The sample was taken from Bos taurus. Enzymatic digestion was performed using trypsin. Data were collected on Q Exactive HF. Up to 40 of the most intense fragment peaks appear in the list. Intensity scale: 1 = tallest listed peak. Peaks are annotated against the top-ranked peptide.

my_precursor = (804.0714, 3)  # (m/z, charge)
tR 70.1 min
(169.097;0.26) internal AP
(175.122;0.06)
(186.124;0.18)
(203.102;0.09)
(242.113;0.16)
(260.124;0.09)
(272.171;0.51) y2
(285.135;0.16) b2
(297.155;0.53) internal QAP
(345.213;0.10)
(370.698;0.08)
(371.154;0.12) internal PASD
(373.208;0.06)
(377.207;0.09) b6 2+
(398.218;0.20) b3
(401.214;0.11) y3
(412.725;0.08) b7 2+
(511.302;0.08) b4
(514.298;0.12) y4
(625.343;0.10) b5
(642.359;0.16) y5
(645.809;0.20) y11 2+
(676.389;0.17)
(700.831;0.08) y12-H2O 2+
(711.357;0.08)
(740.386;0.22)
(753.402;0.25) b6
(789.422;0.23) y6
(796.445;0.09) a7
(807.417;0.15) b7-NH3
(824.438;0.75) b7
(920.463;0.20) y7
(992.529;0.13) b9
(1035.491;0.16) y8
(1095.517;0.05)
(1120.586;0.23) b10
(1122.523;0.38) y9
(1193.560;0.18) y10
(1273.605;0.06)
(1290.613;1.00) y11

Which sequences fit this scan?
FHILNQAPAQPASDMFQLEPR
P(correct): 99%

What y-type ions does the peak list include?
y2, y3, y4, y5, y6, y7, y8, y9, y10 and y11.

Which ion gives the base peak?
m/z 1290.613 = y11; the last 11 residues (PASDMFQLEPR), charge 1+.